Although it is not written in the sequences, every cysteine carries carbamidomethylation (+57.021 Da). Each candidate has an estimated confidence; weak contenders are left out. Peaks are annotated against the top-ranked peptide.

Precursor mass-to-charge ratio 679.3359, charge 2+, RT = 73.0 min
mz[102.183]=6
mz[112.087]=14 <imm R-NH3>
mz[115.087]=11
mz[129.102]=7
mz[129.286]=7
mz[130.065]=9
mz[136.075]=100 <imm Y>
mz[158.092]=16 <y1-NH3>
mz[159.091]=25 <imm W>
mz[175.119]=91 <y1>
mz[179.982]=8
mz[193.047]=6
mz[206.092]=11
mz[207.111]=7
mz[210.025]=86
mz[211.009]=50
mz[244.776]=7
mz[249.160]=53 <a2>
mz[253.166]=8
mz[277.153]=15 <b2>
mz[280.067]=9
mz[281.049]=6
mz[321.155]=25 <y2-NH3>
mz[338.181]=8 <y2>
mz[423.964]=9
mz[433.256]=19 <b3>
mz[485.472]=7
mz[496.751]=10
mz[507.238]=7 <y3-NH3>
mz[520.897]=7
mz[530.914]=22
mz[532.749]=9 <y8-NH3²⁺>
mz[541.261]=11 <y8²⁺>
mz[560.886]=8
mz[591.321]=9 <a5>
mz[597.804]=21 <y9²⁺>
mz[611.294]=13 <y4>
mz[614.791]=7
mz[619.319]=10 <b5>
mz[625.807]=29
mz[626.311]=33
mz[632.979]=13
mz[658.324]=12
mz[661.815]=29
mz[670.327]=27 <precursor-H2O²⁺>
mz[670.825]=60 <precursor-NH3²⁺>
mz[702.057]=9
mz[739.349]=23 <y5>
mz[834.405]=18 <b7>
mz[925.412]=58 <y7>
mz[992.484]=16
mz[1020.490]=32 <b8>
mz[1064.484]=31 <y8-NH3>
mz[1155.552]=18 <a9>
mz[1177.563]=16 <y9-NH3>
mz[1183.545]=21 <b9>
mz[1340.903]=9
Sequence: YLRGEQSWYR
Match probability: 99%
Formula: C62H88N18O17
Monoisotopic mass: 1356.6575 Da
Error: -0.2 ppm
Order not shown by the fragments: G4-E5

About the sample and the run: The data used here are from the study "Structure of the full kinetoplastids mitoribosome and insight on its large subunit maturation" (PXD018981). Organisms in this study: Leishmania tarentolae and Trypanosoma cruzi cruzi. Proteins were subjected to digestion with trypsin. Mass spectrometer: Q Exactive.